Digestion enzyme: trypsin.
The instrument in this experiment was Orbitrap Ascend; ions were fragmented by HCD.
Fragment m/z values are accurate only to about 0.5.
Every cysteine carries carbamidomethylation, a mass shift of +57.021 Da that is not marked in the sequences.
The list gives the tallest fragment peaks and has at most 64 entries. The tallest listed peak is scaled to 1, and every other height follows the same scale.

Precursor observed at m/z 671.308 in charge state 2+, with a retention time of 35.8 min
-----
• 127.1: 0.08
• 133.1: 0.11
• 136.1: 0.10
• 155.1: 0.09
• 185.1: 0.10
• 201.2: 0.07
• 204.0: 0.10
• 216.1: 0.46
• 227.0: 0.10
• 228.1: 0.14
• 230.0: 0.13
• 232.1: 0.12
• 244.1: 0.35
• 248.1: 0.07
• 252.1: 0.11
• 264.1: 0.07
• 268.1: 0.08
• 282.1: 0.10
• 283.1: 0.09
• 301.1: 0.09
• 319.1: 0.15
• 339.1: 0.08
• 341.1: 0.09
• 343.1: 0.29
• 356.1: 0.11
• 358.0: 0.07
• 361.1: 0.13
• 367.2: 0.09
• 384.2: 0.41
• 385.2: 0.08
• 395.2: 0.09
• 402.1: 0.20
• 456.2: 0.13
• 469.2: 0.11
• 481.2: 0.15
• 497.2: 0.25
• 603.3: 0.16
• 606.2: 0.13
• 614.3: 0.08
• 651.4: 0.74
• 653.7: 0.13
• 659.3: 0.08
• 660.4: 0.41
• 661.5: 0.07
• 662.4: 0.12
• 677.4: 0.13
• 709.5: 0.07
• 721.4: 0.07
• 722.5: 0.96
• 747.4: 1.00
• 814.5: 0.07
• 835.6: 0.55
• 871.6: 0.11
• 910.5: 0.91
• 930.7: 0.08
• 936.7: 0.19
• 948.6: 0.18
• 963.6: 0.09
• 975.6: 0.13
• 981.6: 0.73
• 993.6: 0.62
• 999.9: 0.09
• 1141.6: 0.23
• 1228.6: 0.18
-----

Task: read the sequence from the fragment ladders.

Precursor (2+) at m/z 671.308: neutral mass 1340.601 Da.

The y series is read from the C-terminus and starts from water plus a proton (19.018):
y? 185.1: +166.1 = an unresolved gap
y? 282.1: +97.0 = P
y? 456.2: +174.1 = possibly S + S
y? 603.3: +147.1 = F
y? 660.4: +57.1 = G
y? 747.4: +87.0 = S
y? 910.5: +163.1 = Y
y? 981.6: +71.1 = A
y? 1141.6: +160.0 = C(+57.02)
y? 1228.6: +87.0 = S
Intact peptide (MH+) less the final y ion: 113.0 = L/I

Here is the b series, read from the N-terminus and starting from a proton (1.007):
b2 201.2: +200.2 = possibly A + E, or L/I + S, or T + V
b3 361.1: +159.9 = C(+57.02)

These singly charged ions give only part of the sequence: LSCAYSGF<gap 174.1>P<gap 166.1>. I and L are not distinguished.

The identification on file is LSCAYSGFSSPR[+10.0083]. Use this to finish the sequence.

The gap of 174.1 is SS, calculated 174.064.
The gap of 166.1 is R[+10.0083], calculated 166.109.
The whole peptide comes to 1340.606 Da, against 1340.601 measured.

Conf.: 0.99
Peak assignments: {"185.1": "y1", "282.1": "y2", "456.2": "y4", "603.3": "y5", "660.4": "y6", "747.4": "y7", "910.5": "y8", "981.6": "y9", "1141.6": "y10", "1228.6": "y11", "201.2": "b2", "361.1": "b3", "264.1": "y2-H2O", "343.1": "b3-H2O", "721.4": "b7-H2O", "662.4": "prec-H2O++", "136.1": "imm. Y", "661.5": "y6 13C"}